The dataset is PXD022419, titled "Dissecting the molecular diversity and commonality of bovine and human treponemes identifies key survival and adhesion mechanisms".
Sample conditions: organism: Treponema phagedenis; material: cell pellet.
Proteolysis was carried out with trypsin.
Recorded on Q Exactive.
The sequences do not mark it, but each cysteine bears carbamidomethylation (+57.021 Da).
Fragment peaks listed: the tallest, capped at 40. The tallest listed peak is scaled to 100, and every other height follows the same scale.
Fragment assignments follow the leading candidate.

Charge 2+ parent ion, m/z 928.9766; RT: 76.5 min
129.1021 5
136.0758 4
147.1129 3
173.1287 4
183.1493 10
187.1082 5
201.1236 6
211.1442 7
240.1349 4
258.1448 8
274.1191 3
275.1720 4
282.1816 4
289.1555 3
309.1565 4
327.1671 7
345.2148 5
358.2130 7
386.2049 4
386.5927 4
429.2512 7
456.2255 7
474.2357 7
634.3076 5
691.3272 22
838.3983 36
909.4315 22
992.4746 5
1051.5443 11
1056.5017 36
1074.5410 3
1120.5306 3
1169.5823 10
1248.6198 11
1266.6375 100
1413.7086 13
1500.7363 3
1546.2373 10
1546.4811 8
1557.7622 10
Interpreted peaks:
- 147.11: y1 +K
- 275.17: y2 +Q
- 634.31: y5 +TEE
- 691.33: y6 +G
- 838.40: y7 +F
- 909.43: y8 +A
- 1056.50: y9 +F
- 1169.58: y10 +I
- 1266.64: y11 +P
- 1413.71: y12 +F
- 1500.74: y13 +S
- 1557.76: y14 +G
- 187.11: b2 +VS
- 129.10: y1-H2O
- 258.14: y2-NH3
- 386.20: y3-H2O
- 1248.62: y11-H2O
- 282.18: b3-H2O
- 173.13: internal SL-CO
- 183.15: internal PI-CO
- 201.12: internal SL
- 211.14: internal PI
- 358.21: internal FPI
- 429.25: internal PIFA
Match: VSLGSFPIFAFGTEEQK
Est. probability: 99%
Runners-up: n/a
Mods: none
Elemental formula: C87H129N19O26
Monoisotopic mass: 1855.9356 Da
Intensity explained: 79%
Cleavages seen: 13 of 16
From protein: Cyclohex-1-ene-1-carbonyl-CoA dehydrogenase (FUT82_13575, A0A0B7GZ80)
Location: 91-107
Termini: one end was not made by the enzyme